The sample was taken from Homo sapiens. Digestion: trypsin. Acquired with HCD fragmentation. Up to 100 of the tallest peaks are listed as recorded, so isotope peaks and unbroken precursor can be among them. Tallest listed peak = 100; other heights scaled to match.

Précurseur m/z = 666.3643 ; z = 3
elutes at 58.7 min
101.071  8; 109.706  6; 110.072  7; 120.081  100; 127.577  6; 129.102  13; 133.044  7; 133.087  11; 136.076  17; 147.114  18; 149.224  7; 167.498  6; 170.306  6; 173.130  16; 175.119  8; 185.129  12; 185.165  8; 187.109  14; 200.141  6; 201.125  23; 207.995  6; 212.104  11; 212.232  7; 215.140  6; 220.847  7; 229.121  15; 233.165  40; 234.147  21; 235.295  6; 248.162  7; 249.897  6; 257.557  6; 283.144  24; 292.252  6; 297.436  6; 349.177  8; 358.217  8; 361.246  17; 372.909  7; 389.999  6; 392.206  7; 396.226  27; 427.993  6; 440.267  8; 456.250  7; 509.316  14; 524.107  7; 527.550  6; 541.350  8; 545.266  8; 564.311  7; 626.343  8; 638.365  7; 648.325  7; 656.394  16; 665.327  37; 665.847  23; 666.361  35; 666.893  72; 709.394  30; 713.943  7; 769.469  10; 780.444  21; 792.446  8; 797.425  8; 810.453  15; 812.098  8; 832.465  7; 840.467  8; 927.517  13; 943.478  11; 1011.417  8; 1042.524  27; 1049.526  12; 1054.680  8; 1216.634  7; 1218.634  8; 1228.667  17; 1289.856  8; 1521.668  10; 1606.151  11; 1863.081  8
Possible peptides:
#1 FLPNALISVDFAANYLTK - very likely, 90%
PTMs: none
Elemental formula: C95H145N21O26
Calculated mass: 1996.0670 Da
Precursor mass error: +2.1 ppm
Intensity explained: 31%
Protein match: Podocan (PODN, Q7Z5L7)
Protein positions: 164-181
Taxon: Homo sapiens
Annotation: 120.08 [immonium F]; 233.17 [a2+]; 709.39 [y6+]; 1042.52 [y9+]; 396.23 [int(LPNA)]; 283.14 [int(PNA)]; 147.11 [y1+]; 136.08 [immonium Y]; 361.25 [y3+]; 129.10 [y1-H2O+]; 769.47 [b7+]; 358.22 [b3+]; 638.37 [b6-H2O+]; 248.16 [y2+]